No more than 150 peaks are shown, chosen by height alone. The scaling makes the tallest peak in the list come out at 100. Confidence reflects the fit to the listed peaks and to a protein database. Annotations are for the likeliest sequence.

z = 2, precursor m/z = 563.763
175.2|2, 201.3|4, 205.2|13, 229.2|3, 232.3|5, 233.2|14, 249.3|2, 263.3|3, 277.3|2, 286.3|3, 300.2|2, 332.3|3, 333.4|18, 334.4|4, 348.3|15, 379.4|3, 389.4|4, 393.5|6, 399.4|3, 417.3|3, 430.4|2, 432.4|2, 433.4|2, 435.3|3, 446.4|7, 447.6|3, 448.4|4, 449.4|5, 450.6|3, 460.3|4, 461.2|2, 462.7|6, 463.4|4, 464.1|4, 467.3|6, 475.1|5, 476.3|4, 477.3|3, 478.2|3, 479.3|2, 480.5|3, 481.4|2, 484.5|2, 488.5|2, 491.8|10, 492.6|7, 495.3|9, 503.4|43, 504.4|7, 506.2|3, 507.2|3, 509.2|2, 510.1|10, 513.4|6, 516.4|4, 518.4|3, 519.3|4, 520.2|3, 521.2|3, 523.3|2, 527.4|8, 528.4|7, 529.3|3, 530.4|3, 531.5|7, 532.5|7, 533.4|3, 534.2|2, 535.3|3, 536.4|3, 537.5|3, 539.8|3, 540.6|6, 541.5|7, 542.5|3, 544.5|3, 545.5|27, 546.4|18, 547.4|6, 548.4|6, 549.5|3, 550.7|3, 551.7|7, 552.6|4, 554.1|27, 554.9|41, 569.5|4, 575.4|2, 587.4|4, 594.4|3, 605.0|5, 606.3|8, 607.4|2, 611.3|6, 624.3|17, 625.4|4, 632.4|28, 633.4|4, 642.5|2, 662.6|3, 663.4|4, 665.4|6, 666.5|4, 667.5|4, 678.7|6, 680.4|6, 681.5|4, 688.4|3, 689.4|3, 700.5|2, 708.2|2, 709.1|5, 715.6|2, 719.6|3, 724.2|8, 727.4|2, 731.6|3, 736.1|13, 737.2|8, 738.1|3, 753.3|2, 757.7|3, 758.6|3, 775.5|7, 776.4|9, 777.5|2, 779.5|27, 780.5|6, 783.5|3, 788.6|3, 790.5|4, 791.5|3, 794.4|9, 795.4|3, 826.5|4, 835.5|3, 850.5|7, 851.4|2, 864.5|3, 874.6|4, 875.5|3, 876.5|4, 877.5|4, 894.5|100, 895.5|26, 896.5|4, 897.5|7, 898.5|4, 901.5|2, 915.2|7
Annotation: y1 +R = 175.2, y2 +G = 232.3, y3 +T = 333.4, y4 +L = 446.4, y5 +G = 503.4, y6 +E = 632.4, y7 +F = 779.5, y8 +D = 894.5, b2 +TM = 233.2, b3 +D = 348.3, b4 +F = 495.3, b5 +E = 624.3, b7 +GL = 794.4, y8-H2O = 876.5, b5-H2O = 606.3, b7-H2O = 776.4, a2 = 205.2, a4 = 467.3, precursor-H2O++ = 554.9, y5 isotope = 504.4, b5-H2O isotope = 607.4, b5 isotope = 625.4, y6 isotope = 633.4, b7-H2O isotope = 777.5, y7 isotope = 780.5, b7 isotope = 795.4
Best candidate: TMDFEGLTGR [very strong, 99%]
Elemental formula: C47H75N13O17S
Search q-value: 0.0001
Residues whose order the peaks leave open: T1-M2

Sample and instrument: Sample source (organism): Magallana gigas. Sample conditions: material: gill mitochondria; extract: phosphoprotein-enriched mitochondrial proteins. Protease for the digest: trypsin. Fragmentation | CID. Fragment masses are of low resolution, good to about 0.5 m/z.